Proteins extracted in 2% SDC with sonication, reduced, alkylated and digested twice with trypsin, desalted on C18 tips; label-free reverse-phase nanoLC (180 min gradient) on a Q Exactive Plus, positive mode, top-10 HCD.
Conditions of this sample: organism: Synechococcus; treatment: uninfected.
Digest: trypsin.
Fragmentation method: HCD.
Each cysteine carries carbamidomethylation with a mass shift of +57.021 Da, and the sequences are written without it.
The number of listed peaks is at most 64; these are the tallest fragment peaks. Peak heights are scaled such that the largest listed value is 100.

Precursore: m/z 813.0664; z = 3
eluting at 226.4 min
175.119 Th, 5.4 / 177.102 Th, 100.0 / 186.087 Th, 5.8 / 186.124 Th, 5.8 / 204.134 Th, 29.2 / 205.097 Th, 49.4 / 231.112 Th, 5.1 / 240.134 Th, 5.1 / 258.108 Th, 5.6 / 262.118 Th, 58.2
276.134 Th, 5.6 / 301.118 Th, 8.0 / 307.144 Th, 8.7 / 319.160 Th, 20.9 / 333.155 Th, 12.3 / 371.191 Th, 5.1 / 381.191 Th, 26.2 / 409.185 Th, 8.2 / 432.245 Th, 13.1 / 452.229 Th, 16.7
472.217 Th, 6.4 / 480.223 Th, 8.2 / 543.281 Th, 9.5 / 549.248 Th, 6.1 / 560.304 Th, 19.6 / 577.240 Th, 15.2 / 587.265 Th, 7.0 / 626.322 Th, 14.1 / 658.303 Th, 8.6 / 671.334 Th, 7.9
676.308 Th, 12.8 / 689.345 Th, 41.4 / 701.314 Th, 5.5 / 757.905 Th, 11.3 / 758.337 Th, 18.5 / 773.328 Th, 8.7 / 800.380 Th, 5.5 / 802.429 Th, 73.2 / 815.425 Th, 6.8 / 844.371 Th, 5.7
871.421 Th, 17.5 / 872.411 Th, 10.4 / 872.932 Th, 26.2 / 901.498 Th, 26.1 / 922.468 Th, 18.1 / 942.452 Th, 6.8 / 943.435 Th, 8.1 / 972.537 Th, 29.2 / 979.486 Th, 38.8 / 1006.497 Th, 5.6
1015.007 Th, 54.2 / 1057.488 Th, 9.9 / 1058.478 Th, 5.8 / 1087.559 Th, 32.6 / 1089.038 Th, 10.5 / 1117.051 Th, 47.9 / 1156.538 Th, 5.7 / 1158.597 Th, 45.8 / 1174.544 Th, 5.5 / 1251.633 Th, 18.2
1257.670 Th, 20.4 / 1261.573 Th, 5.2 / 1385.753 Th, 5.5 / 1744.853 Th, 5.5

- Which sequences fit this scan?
  GFGFANVDDEKVADAVIEQLN[+0.9840]GK
Confidence: confident

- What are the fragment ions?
  204.13: y2 +GK
319.16: y3 +N[+0.9840]
432.25: y4 +L
560.30: y5 +Q
689.35: y6 +E
802.43: y7 +I
901.50: y8 +V
972.54: y9 +A
1087.56: y10 +D
1158.60: y11 +A
1257.67: y12 +V
1385.75: y13 +K
757.91: y14^2+ +E
815.43: y15^2+ +D
1744.85: y16 +D
872.93: y16^2+
922.47: y17^2+ +V
979.49: y18^2+ +N
1015.01: y19^2+ +A
1117.05: y21^2+ +GF
205.10: b2 +GF
262.12: b3 +G
409.19: b4 +F
480.22: b5 +A
186.12: y2-H2O
543.28: y5-NH3
671.33: y6-H2O
1006.50: y19-NH3^2+
577.24: b6-NH3
676.31: b7-NH3
1261.57: b12-H2O
177.10: a2
381.19: a4
452.23: a5
186.09: AN internal
258.11: EQ internal
276.13: GFA internal
333.16: FAN internal
371.19: IEQ internal

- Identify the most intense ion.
  m/z 177.102 corresponds to a2, i.e. the first 2 residues (GF), charge 1+, minus CO.

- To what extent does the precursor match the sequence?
  The expected m/z is 813.0676, making the error -1.4 ppm.